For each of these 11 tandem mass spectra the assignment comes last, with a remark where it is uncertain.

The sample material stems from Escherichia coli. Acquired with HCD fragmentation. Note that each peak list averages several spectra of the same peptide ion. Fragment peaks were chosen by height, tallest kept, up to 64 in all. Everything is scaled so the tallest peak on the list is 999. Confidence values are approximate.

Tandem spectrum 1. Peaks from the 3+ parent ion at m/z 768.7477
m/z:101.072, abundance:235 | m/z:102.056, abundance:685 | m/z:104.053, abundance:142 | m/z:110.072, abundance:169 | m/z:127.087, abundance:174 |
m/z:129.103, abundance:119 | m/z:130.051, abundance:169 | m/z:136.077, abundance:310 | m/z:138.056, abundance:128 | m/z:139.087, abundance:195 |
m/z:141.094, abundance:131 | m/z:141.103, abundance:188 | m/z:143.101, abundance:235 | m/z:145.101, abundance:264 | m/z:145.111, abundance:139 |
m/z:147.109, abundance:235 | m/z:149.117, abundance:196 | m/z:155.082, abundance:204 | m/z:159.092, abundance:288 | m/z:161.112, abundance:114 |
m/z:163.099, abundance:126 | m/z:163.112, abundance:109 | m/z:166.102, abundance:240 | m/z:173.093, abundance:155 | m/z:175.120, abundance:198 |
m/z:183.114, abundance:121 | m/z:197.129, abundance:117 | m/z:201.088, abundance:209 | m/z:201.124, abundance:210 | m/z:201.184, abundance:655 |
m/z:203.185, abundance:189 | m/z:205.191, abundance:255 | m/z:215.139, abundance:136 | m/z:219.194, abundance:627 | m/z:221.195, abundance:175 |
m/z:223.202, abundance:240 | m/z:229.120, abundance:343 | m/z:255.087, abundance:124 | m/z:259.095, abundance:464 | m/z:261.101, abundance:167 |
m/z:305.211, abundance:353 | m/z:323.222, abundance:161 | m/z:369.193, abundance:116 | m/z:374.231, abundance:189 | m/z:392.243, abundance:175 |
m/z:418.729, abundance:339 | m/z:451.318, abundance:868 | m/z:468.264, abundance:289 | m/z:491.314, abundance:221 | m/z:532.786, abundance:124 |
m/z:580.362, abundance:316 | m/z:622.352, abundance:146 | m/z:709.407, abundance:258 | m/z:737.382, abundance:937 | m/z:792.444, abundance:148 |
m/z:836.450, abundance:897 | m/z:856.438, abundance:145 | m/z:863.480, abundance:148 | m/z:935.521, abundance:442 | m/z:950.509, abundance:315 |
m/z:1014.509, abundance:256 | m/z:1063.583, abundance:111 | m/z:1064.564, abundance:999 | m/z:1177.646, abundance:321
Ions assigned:
451.32: y1 +K[+304.2054]
580.36: y2 +E
709.41: y3 +E
856.44: y4 +M[+15.9949]
1014.51: y6 +SA
392.24: b1 +[+304.2054]-S
491.31: b2 +V
622.35: b3 +M
737.38: b4 +D
836.45: b5 +V
935.52: b6 +V
1064.56: b7 +E
1177.65: b8 +L
792.44: y4-CH4SO
863.48: y5-CH4SO
950.51: y6-CH4SO
1063.58: y7-CH4SO
102.06: E immonium
104.05: M immonium
305.21: intact tag
Interpretation: [+304.2054]-SVMDVVELISAM[+15.9949]EEK[+304.2054] (0.99)

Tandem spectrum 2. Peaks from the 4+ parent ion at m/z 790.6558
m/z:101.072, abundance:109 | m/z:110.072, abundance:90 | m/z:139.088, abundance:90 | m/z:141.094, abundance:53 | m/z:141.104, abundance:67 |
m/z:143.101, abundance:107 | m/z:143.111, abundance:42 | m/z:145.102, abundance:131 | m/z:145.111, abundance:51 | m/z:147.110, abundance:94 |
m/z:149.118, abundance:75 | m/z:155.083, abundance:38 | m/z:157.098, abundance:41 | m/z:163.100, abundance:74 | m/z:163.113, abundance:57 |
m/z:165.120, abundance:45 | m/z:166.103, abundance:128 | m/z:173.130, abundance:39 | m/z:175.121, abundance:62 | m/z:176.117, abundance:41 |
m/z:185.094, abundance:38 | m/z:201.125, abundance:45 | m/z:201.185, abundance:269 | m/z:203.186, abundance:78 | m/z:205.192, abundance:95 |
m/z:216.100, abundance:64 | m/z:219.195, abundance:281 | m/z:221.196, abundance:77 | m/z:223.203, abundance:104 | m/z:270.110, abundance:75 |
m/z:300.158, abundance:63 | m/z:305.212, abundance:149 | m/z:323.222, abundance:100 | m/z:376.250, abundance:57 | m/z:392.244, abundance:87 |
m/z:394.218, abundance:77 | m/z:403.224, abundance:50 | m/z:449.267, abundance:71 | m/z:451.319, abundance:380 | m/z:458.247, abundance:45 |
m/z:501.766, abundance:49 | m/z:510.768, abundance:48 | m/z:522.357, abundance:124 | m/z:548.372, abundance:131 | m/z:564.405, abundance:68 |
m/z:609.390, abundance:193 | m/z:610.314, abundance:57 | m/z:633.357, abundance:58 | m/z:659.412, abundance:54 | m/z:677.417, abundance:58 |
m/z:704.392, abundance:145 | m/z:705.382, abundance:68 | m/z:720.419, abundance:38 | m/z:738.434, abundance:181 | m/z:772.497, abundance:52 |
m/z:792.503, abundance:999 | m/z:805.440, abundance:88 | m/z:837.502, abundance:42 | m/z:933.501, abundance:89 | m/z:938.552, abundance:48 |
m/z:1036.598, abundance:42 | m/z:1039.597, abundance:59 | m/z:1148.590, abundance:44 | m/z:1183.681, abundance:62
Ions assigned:
451.32: y1 +K[+304.2054]
522.36: y2 +A
609.39: y3 +S
738.43: y4 +E
837.50: y5 +V
938.55: y6 +T
1039.60: y7 +T
392.24: b1 +[+304.2054]-S
449.27: b2 +G
633.36: b4 +PS
704.39: b5 +A
805.44: b6 +T
933.50: b7 +Q
1148.59: b9 +SQ
720.42: y4-H2O
270.11: GPN[+0.9840] internal
101.07: Q immonium
305.21: intact tag
Interpretation: [+304.2054]-SGPSATQSQAGGFQGPN[+0.9840]GSVTTVESAK[+304.2054] (0.99)

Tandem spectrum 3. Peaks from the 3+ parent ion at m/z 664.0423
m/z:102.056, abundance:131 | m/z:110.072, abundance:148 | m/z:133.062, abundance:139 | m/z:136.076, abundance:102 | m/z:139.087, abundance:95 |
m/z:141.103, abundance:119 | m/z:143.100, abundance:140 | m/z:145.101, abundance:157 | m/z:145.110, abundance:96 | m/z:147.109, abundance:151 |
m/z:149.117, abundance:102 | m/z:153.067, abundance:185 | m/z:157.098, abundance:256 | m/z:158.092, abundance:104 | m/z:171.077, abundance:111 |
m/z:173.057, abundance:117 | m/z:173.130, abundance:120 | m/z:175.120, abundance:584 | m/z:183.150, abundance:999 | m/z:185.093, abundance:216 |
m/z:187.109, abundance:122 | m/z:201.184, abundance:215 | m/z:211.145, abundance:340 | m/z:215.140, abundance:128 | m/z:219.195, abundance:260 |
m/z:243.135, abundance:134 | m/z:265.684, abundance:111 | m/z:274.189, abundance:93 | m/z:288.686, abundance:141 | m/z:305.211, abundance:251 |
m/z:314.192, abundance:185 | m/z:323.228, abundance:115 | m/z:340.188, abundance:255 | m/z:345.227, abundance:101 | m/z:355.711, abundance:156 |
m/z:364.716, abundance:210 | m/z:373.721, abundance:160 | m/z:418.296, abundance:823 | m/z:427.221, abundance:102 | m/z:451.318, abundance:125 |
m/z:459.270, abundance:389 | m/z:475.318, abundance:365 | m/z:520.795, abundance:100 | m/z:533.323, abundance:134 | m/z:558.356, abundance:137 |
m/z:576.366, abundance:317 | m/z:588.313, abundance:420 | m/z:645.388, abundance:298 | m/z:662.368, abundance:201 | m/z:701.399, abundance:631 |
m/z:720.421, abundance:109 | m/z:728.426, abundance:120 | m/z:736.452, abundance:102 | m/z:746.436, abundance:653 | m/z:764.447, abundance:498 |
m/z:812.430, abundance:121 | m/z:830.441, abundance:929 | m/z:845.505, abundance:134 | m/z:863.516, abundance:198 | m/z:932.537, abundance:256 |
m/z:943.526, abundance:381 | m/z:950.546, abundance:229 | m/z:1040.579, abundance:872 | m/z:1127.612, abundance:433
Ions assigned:
175.12: y1 +R
274.19: y2 +V
345.23: y3 +A
459.27: y4 +N
588.31: y5 +E
701.40: y6 +L
830.44: y7 +E
943.53: y8 +I
1040.58: y9 +P
520.80: y9^2
1127.61: y10 +S
418.30: b1 +[+304.2054]-L
475.32: b2 +G
576.37: b3 +T
764.45: b5 +ST
863.52: b6 +V
950.55: b7 +S
158.09: y1-NH3
812.43: y7-H2O
558.36: b3-H2O
645.39: b4-H2O
746.44: b5-H2O
845.51: b6-H2O
932.54: b7-H2O
736.45: a5
157.10: SP-CO internal
183.15: PI-CO internal
185.09: SP internal
187.11: VS internal
211.15: PI internal
215.14: IE-CO internal
243.14: IE internal
340.19: PIE internal
427.22: SPIE internal
102.06: E immonium
305.21: intact tag
Interpretation: [+304.2054]-LGTSTVSPIELENAVR (0.99)

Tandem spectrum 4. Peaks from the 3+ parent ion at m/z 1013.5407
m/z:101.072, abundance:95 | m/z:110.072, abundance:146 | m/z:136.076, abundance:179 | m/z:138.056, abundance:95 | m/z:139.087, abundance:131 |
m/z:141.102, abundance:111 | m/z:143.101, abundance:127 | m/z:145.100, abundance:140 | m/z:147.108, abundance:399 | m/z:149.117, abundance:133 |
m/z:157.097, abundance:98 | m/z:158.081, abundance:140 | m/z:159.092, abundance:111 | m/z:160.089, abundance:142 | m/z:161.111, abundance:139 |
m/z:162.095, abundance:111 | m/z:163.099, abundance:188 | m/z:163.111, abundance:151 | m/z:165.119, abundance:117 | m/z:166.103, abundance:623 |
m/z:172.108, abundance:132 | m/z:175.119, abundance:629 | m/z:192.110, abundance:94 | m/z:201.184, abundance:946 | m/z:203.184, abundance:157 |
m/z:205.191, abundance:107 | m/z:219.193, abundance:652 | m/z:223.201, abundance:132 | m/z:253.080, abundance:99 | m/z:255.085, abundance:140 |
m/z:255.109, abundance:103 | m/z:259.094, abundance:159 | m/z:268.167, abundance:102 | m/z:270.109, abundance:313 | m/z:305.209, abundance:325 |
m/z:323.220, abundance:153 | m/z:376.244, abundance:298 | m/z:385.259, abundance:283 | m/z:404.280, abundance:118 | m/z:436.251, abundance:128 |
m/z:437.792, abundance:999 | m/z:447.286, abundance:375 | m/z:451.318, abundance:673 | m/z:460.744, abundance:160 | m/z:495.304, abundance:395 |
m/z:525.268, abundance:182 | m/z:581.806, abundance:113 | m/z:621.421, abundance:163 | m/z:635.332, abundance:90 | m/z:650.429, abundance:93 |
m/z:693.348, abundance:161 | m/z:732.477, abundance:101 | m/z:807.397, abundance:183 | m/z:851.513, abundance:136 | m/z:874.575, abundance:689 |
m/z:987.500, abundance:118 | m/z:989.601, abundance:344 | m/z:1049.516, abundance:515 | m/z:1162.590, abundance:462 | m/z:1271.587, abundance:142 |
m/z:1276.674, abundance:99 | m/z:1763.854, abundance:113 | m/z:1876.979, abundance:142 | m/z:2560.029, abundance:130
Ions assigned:
175.12: y1 +R
385.26: y3 +PI
874.58: y5 +GK[+304.2054]
437.79: y5^2
989.60: y6 +N[+0.9840]
495.30: y6^2
1876.98: y14
436.25: b1 +[+304.2054]-M
693.35: b3 +EQ
807.40: b4 +N
1049.52: b6 +LE
1162.59: b7 +L
101.07: Q immonium
159.09: W immonium
305.21: intact tag
Interpretation: [+304.2054]-MEQNLELLATAETWDN[+0.9840]GK[+304.2054]PIR (0.99)

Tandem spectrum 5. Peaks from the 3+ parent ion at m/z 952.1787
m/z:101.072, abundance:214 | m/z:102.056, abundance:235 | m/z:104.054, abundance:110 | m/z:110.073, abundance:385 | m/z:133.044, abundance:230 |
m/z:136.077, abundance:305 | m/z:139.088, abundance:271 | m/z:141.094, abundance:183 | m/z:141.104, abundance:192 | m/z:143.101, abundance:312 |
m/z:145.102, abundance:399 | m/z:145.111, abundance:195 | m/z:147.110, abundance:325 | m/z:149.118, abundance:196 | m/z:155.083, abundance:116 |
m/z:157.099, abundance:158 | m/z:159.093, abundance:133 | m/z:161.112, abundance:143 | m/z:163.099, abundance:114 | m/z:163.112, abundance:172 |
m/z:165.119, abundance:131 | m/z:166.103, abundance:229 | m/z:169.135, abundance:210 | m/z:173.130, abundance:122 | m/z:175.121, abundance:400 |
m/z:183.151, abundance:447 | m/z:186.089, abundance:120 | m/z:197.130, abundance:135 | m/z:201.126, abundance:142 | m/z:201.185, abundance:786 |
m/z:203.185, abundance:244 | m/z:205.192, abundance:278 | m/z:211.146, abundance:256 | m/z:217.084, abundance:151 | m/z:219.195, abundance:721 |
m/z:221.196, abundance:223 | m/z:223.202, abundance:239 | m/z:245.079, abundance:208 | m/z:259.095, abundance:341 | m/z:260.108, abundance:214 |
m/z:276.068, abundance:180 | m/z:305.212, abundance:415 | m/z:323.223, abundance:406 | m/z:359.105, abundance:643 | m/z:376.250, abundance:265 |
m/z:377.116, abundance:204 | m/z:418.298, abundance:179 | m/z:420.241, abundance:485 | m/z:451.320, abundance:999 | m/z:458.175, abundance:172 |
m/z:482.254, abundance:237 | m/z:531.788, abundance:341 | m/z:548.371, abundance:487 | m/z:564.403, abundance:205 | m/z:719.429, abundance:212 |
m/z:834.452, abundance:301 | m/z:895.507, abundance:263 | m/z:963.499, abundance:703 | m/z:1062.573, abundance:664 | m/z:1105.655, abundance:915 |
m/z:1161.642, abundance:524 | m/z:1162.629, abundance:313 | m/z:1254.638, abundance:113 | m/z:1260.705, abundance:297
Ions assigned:
451.32: y1 +K[+304.2054]
564.40: y2 +I
895.51: y5 +SDE
1105.66: y7 +PL
420.24: b1 +[+304.2054]-N[+0.9840]
719.43: b4 +SVI
834.45: b5 +D
963.50: b6 +E
1062.57: b7 +V
1161.64: b8 +V
1260.71: b9 +V
359.11: C[+57.0215]DT-H2O internal
377.12: C[+57.0215]DT internal
102.06: E immonium
133.04: C(cam) immonium
305.21: intact tag
1162.63: b8 13C
Interpretation: [+304.2054]-N[+0.9840]SVIDEVVVC[+57.0215]DTIPLSDEIK[+304.2054] (0.99)

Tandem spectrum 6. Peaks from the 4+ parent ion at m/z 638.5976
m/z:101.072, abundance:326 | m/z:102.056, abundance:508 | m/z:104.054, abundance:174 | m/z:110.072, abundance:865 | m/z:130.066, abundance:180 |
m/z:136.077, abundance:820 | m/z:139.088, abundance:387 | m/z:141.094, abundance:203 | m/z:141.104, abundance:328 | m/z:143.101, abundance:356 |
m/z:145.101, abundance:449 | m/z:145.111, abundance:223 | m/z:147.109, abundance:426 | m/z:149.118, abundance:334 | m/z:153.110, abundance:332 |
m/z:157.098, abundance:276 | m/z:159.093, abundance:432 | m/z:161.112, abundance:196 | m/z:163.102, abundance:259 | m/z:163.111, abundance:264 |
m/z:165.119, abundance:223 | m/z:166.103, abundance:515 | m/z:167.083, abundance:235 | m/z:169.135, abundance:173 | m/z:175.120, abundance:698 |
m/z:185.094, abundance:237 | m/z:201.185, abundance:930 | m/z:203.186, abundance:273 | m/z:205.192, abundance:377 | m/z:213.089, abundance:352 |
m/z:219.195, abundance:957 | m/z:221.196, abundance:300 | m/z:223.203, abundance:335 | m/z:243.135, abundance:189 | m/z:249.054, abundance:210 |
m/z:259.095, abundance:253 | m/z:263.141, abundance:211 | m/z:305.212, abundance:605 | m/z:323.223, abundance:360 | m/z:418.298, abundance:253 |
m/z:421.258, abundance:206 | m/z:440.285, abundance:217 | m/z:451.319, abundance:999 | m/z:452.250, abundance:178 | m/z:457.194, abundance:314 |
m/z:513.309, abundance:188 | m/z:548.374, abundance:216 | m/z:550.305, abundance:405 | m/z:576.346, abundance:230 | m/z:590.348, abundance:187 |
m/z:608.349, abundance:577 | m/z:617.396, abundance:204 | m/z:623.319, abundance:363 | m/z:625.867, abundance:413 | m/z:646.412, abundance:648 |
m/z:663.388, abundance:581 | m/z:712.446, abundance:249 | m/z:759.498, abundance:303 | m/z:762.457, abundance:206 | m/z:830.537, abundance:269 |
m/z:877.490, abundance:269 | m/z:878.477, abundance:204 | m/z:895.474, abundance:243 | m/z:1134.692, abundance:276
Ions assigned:
175.12: y1 +R
421.26: y3 +FV
550.31: y4 +E
663.39: y5 +L
762.46: y6 +V
877.49: y7 +D
590.35: y12^3
452.25: b1 +[+304.2054]-M[+15.9949]
608.35: b5^2
895.47: b10^2
101.07: Q immonium
102.06: E immonium
104.05: M immonium
305.21: intact tag
Interpretation: [+304.2054]-M[+15.9949]ETTK[+304.2054]PSFQDVLEFVR (0.99)

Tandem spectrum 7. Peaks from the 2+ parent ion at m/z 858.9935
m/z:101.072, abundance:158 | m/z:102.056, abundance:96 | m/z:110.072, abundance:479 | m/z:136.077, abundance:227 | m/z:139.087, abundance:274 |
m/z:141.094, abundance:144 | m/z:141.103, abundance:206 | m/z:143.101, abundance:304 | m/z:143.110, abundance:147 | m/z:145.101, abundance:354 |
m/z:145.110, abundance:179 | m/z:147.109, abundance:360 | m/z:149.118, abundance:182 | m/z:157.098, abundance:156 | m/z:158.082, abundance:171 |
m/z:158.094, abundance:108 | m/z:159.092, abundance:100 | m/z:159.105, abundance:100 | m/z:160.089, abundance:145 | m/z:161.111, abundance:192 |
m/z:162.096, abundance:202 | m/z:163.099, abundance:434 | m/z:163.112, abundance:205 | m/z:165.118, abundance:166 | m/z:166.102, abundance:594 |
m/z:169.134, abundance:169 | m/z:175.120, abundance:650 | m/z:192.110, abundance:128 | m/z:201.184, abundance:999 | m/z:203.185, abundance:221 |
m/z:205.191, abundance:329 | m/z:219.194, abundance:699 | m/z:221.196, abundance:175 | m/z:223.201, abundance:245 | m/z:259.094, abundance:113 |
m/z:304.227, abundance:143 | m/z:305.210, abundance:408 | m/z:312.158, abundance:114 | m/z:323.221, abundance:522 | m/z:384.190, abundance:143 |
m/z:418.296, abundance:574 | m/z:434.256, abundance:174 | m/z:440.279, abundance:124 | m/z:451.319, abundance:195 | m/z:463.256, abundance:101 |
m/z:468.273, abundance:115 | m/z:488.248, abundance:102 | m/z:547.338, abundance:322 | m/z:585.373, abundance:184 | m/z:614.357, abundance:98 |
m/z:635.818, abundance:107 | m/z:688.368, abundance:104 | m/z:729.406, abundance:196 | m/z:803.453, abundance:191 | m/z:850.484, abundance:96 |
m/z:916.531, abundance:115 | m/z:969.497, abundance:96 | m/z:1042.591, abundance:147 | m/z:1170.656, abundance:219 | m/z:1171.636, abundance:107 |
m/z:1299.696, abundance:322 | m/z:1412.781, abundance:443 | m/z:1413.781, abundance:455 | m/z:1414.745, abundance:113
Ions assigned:
175.12: y1 +R
488.25: y4 +SPE
688.37: y6 +SL
1042.59: y10
1170.66: y11 +Q
1299.70: y12 +E
418.30: b1 +[+304.2054]-L
547.34: b2 +E
803.45: b5 +QGA
916.53: b6 +I
158.09: y1-NH3
384.19: y3-NH3
850.48: precursor-NH3^2
101.07: Q immonium
102.06: E immonium
305.21: intact tag
Interpretation: [+304.2054]-LEQGAILSLSPER (0.99)

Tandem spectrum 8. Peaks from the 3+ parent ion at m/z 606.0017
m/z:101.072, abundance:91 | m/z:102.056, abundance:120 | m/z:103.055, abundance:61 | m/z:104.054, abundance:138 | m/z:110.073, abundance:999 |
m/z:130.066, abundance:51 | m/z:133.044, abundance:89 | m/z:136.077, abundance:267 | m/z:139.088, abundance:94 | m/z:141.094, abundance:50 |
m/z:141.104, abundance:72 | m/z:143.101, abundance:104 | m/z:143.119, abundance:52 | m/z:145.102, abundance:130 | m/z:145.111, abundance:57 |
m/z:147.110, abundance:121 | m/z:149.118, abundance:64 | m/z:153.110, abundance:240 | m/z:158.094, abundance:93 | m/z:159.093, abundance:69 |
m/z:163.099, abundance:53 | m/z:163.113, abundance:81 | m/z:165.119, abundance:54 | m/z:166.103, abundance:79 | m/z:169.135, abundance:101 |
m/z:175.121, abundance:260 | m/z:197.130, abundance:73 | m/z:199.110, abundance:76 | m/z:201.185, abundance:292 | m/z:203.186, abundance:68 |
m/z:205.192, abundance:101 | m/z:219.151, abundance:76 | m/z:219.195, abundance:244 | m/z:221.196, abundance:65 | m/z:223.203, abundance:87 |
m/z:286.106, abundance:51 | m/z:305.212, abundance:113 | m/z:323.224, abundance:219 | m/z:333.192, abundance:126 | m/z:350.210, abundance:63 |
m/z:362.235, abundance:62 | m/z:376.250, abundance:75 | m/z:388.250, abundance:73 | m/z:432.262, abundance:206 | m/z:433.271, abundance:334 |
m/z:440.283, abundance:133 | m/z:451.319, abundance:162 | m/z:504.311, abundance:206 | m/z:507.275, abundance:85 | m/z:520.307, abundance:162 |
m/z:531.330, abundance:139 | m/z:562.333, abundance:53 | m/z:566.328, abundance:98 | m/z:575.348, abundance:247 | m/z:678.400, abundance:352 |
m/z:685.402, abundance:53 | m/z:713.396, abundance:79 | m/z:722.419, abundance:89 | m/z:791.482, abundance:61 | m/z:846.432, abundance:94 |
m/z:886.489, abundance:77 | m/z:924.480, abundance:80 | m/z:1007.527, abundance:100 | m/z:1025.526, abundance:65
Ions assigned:
175.12: y1 +R
333.19: y3 +GT
432.26: y4 +V
531.33: y5 +V
678.40: y6 +F
791.48: y7 +I
433.27: b1 +[+304.2054]-Q
504.31: b2 +A
575.35: b3 +A
722.42: b4 +F
924.48: b6 +SD
1025.53: b7 +T
158.09: y1-NH3
101.07: Q immonium
305.21: intact tag
Interpretation: [+304.2054]-QAAFSDTIFVVGTR (0.80) or [+304.2054]-QAAFSN[+0.9840]TIFVVGTR (0.10)

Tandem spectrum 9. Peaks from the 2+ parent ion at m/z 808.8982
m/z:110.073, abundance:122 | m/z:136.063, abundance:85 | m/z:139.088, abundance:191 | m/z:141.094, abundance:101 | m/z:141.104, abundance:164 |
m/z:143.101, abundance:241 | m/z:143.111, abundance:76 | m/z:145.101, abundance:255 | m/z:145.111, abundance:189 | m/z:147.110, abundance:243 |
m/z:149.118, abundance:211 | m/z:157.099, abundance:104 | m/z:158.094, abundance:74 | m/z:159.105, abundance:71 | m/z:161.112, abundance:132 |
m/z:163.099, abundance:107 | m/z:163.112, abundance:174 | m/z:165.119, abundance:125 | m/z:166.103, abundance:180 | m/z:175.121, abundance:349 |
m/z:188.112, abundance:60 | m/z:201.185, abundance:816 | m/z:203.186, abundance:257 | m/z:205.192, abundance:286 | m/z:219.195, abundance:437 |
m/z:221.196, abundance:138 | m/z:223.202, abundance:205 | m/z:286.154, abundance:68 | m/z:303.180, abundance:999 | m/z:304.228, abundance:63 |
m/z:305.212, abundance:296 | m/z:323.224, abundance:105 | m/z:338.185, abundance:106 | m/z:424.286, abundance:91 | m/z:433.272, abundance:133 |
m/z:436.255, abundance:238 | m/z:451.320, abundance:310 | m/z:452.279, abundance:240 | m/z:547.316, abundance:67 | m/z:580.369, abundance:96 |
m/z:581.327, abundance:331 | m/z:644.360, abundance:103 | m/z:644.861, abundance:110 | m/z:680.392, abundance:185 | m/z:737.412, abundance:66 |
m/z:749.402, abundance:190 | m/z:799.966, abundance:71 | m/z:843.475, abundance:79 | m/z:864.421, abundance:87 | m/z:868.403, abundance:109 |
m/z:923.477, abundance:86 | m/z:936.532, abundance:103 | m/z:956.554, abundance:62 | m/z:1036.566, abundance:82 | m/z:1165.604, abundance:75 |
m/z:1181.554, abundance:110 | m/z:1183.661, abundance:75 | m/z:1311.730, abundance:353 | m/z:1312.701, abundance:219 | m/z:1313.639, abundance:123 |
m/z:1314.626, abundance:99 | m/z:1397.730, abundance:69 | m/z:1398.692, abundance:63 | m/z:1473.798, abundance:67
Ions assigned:
175.12: y1 +R
303.18: y2 +Q
749.40: y6
864.42: y7 +D
1181.55: y10 +TTD
436.26: b1 +[+304.2054]-M
868.40: b5
1314.63: b9
158.09: y1-NH3
286.15: y2-NH3
305.21: intact tag
Interpretation: [+304.2054]-MTTDDLAFDQR (0.99)

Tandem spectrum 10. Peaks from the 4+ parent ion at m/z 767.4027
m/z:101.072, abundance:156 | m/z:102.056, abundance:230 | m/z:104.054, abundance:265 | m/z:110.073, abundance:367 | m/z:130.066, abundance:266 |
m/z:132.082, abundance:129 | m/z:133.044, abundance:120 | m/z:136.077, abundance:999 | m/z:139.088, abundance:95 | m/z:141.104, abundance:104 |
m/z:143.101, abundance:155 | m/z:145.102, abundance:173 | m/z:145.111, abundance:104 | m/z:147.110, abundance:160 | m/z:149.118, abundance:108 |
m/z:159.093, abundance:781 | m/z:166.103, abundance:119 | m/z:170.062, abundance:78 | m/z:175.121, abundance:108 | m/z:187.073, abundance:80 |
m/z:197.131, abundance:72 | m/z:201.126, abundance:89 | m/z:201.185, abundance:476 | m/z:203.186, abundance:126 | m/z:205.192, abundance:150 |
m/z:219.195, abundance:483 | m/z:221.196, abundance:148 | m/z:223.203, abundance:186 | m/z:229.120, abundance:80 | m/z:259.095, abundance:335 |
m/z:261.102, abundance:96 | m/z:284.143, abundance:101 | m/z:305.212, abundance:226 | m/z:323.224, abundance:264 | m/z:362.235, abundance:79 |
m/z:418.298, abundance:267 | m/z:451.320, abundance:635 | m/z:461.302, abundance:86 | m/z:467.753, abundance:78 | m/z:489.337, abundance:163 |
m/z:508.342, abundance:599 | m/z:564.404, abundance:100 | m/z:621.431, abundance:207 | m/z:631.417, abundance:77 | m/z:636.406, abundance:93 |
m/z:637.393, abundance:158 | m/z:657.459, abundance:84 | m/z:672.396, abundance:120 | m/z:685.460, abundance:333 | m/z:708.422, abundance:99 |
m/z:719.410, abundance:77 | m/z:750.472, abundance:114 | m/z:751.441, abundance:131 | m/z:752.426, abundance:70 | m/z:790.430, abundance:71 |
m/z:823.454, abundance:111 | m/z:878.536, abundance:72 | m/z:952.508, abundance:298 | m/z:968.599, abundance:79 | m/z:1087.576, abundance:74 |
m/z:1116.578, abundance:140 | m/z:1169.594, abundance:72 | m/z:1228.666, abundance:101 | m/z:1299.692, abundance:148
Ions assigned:
451.32: y1 +K[+304.2054]
508.34: y2 +G
621.43: y3 +I
750.47: y4 +E
878.54: y5 +Q
1169.59: y7 +C[+57.0215]M
418.30: b1 +[+304.2054]-L
489.34: b2 +A
636.41: b3 +F
751.44: b4 +D
952.51: b7 +GSG
1228.67: b9 +YL
1299.69: b10 +A
790.43: b5-H2O
187.07: EG internal
101.07: Q immonium
102.06: E immonium
104.05: M immonium
133.04: C(cam) immonium
136.08: Y immonium
159.09: W immonium
305.21: intact tag
Interpretation: [+304.2054]-LAFDGSGYLAWEGLIC[+57.0215]MQEIGK[+304.2054] (0.99)

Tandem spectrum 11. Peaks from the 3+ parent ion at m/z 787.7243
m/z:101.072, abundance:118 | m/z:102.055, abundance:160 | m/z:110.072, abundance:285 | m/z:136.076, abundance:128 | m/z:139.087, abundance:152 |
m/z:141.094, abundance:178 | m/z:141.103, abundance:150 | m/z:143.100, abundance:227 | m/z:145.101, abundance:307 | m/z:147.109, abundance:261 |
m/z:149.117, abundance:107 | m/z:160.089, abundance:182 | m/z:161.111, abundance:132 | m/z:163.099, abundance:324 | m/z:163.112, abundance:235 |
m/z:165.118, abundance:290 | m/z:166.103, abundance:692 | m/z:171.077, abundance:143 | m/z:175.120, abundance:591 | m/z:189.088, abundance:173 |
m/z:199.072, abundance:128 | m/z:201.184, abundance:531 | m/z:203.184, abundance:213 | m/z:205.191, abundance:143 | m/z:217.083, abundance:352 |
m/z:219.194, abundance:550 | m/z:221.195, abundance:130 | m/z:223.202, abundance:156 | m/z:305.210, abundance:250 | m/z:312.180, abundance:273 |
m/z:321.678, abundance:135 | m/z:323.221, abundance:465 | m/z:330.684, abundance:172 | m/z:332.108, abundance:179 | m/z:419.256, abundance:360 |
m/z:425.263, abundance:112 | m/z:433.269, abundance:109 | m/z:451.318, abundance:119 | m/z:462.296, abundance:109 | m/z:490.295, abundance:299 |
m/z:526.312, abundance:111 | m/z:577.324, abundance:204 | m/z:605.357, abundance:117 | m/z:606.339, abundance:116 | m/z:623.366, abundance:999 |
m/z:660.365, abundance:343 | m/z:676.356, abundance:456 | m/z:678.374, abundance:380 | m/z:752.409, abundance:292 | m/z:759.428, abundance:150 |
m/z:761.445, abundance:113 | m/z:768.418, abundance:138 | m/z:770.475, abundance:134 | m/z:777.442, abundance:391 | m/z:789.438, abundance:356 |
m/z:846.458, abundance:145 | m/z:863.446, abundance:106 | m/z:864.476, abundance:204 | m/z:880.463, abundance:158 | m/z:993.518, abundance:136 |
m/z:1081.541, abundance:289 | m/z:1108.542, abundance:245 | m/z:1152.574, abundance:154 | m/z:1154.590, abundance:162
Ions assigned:
175.12: y1 +R
312.18: y2 +H
425.26: y3 +L
526.31: y4 +T
623.37: y5 +P
752.41: y6 +E
880.46: y7 +Q
1081.54: y9 +SN
1152.57: y10 +A
419.26: b1 +[+304.2054]-N
490.30: b2 +A
577.32: b3 +S
678.37: b4 +T
777.44: b5 +V
864.48: b6 +S
993.52: b7 +E
1108.54: b8 +D
605.36: y5-H2O
606.34: y5-NH3
863.45: y7-NH3
660.37: b4-H2O
759.43: b5-H2O
846.46: b6-H2O
462.30: a2
171.08: ST-H2O internal
189.09: ST internal
199.07: SE-H2O internal
217.08: SE internal
332.11: SED internal
101.07: Q immonium
102.06: E immonium
110.07: H immonium
305.21: intact tag
Interpretation: [+304.2054]-NASTVSEDTASNQEPTLHR (0.99)